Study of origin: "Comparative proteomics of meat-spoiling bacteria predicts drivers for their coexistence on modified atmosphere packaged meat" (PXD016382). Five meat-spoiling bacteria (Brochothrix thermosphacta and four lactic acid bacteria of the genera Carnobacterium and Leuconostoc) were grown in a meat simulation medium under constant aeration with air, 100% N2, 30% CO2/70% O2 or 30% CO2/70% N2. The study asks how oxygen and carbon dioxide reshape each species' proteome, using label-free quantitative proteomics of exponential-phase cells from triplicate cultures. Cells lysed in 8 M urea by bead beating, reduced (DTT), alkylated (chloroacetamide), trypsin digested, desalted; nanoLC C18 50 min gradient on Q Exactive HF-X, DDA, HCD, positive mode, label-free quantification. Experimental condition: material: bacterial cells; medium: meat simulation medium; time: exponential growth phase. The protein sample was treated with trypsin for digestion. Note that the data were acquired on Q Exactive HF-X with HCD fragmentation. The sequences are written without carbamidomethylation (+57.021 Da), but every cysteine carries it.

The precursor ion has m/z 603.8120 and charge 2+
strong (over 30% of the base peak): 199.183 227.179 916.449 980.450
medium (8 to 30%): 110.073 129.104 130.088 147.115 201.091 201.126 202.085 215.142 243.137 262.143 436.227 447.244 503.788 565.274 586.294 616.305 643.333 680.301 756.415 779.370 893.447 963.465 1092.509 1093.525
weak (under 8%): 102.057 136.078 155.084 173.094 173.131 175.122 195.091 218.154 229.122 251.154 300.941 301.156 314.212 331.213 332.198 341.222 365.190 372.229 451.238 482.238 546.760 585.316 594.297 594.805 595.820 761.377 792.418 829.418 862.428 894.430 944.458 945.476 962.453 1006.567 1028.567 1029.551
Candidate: IISNVDEAM[Oxidation]AK
How sure: near certain, 99%
Mods: oxidation on M9
Elemental formula: C50H87N13O19S
Calculated mass: 1205.5962 Da
Error: +11.0 ppm
Matched intensity: 60%
Bonds covered: 10 of 10
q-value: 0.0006
From protein: Ethanolamine carboxysome structural protein, BMC family (eutL, A0A1D2L255)
Protein positions: 15-25
Annotation:
199.183: a2
980.450: y9
916.449: y9-CH4SO
227.179: b2
129.104: y1-H2O
680.301: y6
147.115: y1
201.126: y2-NH3
130.088: y1-NH3
202.085: internal-SN
201.091: internal-EA
436.227: y4
779.370: y7
565.274: y5
616.305: y6-CH4SO
1093.525: y10
365.190: y3
173.094: internal-EA-CO
594.805: precursor-H2O(2+)
829.418: y8-CH4SO
301.156: internal-SNV
218.154: y2
102.057: Imm-E
314.212: b3
372.229: y4-CH4SO